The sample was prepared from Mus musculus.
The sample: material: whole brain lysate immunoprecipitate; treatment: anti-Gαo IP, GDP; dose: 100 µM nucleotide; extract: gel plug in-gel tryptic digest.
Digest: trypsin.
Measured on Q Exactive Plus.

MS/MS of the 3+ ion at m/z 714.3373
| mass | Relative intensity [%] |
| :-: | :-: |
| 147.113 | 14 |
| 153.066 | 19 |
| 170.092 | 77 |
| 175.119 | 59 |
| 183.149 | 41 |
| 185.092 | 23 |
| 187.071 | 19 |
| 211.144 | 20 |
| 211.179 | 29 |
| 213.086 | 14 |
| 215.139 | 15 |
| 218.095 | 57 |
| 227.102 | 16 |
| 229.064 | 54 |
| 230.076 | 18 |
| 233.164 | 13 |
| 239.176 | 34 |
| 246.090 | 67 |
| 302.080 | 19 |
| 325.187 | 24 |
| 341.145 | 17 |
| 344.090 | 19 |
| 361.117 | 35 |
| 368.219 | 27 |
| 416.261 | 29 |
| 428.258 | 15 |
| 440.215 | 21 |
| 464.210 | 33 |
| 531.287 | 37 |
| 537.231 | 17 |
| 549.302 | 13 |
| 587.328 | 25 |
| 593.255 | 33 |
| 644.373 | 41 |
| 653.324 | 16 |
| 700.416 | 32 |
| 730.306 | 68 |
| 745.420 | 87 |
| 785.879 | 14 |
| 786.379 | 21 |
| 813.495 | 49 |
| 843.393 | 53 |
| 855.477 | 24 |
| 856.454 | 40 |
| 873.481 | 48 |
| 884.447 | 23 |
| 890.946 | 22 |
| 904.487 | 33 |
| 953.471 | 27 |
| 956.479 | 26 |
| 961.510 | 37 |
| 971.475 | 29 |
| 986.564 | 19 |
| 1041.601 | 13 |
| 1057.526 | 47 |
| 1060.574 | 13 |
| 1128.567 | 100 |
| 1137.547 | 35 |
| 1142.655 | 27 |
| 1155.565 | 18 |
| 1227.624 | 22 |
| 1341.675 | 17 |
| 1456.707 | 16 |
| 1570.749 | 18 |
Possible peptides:
* NMDPLNDNVATLLHQ[+0.9840]SSDR (99%)
PTMs: deamidation on Q15
Molecular formula: C87H141N27O34S
Theoretical neutral mass: 2139.9855 Da
Mass error: +2.1 ppm
Explained intensity: 42%
Backbone bonds with an ion: 14 of 18
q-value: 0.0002
From protein: Myosin-10 (Myh10, Q61879)
Position in protein: 595-613
Order not shown by the fragments: N1-M2, P4-L5, S16-D18
Ion assignments:
ion	m/z
y1	175.119
a2	218.095
b2-NH3	229.064
b2	246.090
int PLN	325.187
b3-NH3	344.090
b3	361.117
int DPLN	440.215
y4	464.210
y5	593.255
int PLNDNV	653.324
y6	730.306
y14++	785.879
y14++ isotope	786.379
y7	843.393
y16++	890.946
y8	956.479
y9	1057.526
y10	1128.567
y11	1227.624
y12	1341.675
y13	1456.707
y14	1570.749